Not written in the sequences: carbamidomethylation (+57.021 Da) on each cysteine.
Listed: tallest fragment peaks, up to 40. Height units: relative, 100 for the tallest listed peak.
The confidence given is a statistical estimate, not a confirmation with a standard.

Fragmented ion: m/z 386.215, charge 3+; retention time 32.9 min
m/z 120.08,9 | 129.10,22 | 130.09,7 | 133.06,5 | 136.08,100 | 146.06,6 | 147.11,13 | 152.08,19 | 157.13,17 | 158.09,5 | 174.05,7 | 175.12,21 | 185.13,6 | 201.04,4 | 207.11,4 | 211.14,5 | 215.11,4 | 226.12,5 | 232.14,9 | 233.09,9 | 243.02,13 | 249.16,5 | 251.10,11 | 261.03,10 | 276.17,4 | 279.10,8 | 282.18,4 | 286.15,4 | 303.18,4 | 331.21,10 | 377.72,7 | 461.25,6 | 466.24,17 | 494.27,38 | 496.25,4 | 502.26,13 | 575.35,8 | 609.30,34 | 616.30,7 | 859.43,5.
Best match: IALDKNPETR
ID confidence: 99%
Mods: none
Molecular formula: C49H85N15O17
Share of listed intensity explained: 16%
Cleavages seen: 6 of 9
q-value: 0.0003
Source protein: Serine/threonine-protein kinase 10 (STK10, O94804)
Order taken from the database: I1-A2, D4-K5, P7-E8
Assigned peaks:
| m/z | ion |
|---|---|
| 175.12 | y1 |
| 276.17 | y2 |
| 502.26 | y4 |
| 616.30 | y5 |
| 859.43 | y7 |
| 185.13 | b2 |
| 158.09 | y1-NH3 |
| 157.13 | a2 |

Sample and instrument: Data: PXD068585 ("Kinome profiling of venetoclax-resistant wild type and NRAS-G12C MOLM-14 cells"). Sampled organism(s): Homo sapiens. Digest: trypsin. The measurements used Q Exactive HF as the mass spectrometer and HCD for fragmentation.